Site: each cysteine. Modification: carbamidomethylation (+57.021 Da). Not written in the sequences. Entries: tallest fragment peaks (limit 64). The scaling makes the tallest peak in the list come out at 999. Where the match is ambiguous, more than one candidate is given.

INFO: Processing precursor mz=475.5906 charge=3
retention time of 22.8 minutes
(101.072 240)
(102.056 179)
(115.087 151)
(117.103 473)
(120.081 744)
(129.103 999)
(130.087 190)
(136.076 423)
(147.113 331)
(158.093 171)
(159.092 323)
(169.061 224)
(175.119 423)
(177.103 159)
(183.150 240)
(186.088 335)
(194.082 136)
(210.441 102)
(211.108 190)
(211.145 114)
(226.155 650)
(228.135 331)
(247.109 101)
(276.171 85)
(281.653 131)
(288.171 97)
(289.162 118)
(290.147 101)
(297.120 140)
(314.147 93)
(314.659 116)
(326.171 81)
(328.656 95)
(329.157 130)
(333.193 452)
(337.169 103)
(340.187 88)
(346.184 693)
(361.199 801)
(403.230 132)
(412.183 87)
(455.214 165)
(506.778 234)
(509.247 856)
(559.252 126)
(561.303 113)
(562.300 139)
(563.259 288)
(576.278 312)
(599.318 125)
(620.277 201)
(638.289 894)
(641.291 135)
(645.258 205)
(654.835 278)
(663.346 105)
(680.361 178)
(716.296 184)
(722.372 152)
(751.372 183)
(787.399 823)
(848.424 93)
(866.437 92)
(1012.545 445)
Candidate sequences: {"VQGQPKPEVEWK": "99%"}
PTMs: none
Monoisotopic mass: 1423.7460 Da
Bond coverage: 7 of 11
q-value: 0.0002
Protein: Titin-like isoform X3 (LOC116288075, A0A6P8HDK5)
Residues: 5451-5462
Residues whose order the peaks leave open: G3-Q4, P5-K6, P7-E8, V9-E10
Peak assignments: 129.103 -> y1-H2O, 787.399 -> y6, 333.193 -> y2, 1012.545 -> y8, 147.113 -> y1, 228.135 -> b2, 159.092 -> W immonium, 654.835 -> y11-NH3(2+), 101.072 -> Q immonium, 506.778 -> y8(2+), 211.108 -> b2-NH3, 130.087 -> y1-NH3, 102.056 -> E immonium, 680.361 -> internal-PKPEVE, 455.214 -> internal-PEVE, 641.291 -> internal-PEVEW, 599.318 -> y10(2+), 561.303 -> y4, 663.346 -> y11(2+), 314.147 -> internal-QGQ, 326.171 -> internal-PEV

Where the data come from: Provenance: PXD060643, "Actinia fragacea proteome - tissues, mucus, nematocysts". Organism: Actinia fragacea. Sample details: extract: SDT buffer protein extract, trypsin digest. Enzymatic digestion was performed using trypsin. Spectra from Q Exactive HF, fragmentation method HCD.